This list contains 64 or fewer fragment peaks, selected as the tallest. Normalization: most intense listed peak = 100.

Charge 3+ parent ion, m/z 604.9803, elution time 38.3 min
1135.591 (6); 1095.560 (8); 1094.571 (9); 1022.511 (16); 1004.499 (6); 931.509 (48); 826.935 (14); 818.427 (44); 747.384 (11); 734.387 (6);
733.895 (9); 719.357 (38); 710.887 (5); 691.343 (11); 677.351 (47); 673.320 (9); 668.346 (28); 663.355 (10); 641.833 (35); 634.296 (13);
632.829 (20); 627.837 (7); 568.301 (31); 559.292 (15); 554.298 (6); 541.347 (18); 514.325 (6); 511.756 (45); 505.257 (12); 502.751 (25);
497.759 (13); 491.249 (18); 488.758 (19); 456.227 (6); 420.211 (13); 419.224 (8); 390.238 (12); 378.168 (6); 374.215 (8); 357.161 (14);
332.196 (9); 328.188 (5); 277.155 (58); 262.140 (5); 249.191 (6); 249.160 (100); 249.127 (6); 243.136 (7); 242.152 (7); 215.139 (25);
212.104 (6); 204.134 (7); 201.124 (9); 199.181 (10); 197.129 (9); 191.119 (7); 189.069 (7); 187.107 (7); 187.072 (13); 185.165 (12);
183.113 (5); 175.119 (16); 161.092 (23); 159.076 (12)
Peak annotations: 161.092 -> y2 | 215.139 -> a2 | 243.136 -> b2 | 332.196 -> internal LFA | 502.751 -> b8-H2O²⁺ | 511.756 -> b8²⁺ | 559.292 -> b9-H2O²⁺ | 568.301 -> b9²⁺ | 632.829 -> b10-H2O²⁺ | 641.833 -> b10²⁺ | 668.346 -> b11-H2O²⁺ | 677.351 -> b11²⁺ | 691.343 -> b5 | 733.895 -> b12²⁺ | 818.427 -> b14-NH3²⁺ | 826.935 -> b14²⁺ | 1004.499 -> b8-H2O | 1022.511 -> b8 | 1135.591 -> b9
Possible sequences: {"ELYERPPHLFAIADAA": "99%"}
Modifications: none; Molecular formula: C84H125N21O24; Calculated monoisotopic mass: 1811.9206 Da; Share of listed intensity explained: 40%; Cleavages seen: 8 of 15; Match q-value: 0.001; Measured neutral mass: 1811.919 Da; Specificity: one end was not made by the enzyme

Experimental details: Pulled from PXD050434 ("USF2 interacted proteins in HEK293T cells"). The sample comes from Homo sapiens. Sample details: strain: HEK293T; material: cells; genotype: overexpression of GFP-USF2; treatment: GFP-Trap pull-down (bait GFP-USF2); extract: GFP-Trap eluate. Proteins were cut into peptides with trypsin. Fragmentation: HCD; instrument: Orbitrap Exploris 240.